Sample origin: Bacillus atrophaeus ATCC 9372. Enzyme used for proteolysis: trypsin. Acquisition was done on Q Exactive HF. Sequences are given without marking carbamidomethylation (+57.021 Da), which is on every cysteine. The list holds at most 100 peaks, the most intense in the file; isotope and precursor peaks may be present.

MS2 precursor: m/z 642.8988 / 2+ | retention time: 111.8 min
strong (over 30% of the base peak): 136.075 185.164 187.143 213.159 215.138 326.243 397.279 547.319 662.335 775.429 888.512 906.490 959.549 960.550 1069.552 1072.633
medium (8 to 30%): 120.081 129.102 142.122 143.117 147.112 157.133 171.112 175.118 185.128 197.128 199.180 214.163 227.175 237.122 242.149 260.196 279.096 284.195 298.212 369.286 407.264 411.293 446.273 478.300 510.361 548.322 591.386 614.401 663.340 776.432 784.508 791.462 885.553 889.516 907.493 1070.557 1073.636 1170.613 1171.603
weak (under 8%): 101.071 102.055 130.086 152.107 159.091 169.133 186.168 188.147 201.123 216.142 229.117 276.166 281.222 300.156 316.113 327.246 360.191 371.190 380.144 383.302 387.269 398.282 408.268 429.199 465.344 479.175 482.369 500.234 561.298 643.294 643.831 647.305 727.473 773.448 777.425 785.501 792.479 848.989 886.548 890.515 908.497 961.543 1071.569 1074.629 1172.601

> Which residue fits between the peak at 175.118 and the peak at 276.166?
Observed 101.048, residue mass 101.048, matched to threonine (T).

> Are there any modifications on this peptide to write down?
No reportable modification.

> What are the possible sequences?
#1 VLLALIDTGLTR - secure, 99%

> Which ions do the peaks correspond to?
[(143.117, "int. GL-CO"), (157.133, "int. LA-CO"), (171.112, "int. GL"), (175.118, "y1"), (185.128, "int. LA"), (185.164, "a2"), (186.168, "a2 iso1"), (199.180, "int. LL-CO"), (201.123, "int. ID-CO"), (213.159, "b2"), (214.163, "b2 iso1"), (227.175, "int. LL"), (229.117, "int. ID"), (276.166, "y2"), (298.212, "int. LLA"), (326.243, "b3"), (327.246, "b3 iso1"), (369.286, "a4"), (397.279, "b4"), (398.282, "b4 iso1"), (411.293, "int. LLAL"), (446.273, "y4"), (482.369, "a5"), (510.361, "b5"), (547.319, "y5"), (548.322, "y5 iso1"), (775.429, "y7"), (776.432, "y7 iso1"), (888.512, "y8"), (889.516, "y8 iso1"), (890.515, "y8 iso2"), (959.549, "y9"), (960.550, "y9 iso1"), (1072.633, "y10"), (1073.636, "y10 iso1")]
Likely also present: ITYDEALAFLK, 2+, precursor 642.35. Ions: y1 147.112, b2 215.138, y2 260.196, y3 407.264, y4 478.300, y5 591.386, y7 791.462, y8 906.490, y9 1069.552